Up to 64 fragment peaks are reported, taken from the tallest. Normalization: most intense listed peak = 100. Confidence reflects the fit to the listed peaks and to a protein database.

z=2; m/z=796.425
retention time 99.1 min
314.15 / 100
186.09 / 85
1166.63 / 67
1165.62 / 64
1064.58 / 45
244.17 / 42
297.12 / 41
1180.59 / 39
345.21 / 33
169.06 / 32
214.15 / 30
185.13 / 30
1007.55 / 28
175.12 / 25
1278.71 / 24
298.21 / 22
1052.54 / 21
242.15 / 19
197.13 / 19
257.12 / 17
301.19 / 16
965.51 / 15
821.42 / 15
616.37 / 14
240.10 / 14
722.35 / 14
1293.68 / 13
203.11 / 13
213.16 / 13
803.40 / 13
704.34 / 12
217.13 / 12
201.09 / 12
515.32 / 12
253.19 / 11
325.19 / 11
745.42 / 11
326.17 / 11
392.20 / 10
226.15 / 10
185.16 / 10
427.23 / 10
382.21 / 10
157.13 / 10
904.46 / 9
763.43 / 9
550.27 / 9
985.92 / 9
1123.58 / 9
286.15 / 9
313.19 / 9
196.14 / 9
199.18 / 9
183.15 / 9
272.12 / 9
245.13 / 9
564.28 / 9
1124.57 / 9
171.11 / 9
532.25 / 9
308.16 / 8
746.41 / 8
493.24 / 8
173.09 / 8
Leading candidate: GQQITGPFFTAVTPK
Certainty: 0.99
Modifications: none; Molecular formula: C74H114N18O21; Monoisotopic mass: 1590.8406 Da; Explained intensity: 62%; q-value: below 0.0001; From protein: Lipopolysaccharide export system protein LptC (SPO0081, Q5LWN0); Taxon: Ruegeria pomeroyi; Precursor neutral mass: 1590.835 Da; Order taken from the database: G1-Q2, P7-F8, A11-V12, P14-K15
Ion assignments: 169.06 b2-NH3+, 171.11 int. AV, 173.09 int. TA, 186.09 b2+, 214.15 int. QI-CO, 217.13 int. PF-CO, 226.15 y2-H2O+, 242.15 int. QI, 244.17 y2+, 245.13 int. PF, 257.12 int. QQ, 286.15 a3+, 297.12 b3-NH3+, 314.15 b3+, 345.21 y3+, 392.20 int. PFF, 427.23 b4+, 493.24 int. PFFT, 515.32 y5+, 564.28 int. PFFTA, 616.37 y6+, 745.42 y7-H2O+, 746.41 y7-NH3+, 763.43 y7+, 1007.55 y9+, 1064.58 y10+, 1165.62 y11+, 1166.63 y11+ iso1, 1278.71 y12+

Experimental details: Species in the dataset: Alteromonas macleodii and Ruegeria pomeroyi DSS-3. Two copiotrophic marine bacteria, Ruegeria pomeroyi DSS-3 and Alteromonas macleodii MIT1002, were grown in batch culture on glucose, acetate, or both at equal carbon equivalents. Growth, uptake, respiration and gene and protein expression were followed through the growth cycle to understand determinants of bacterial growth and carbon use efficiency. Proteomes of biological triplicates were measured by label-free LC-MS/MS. Proteolytic enzyme: trypsin. MS/MS acquired on Orbitrap Fusion.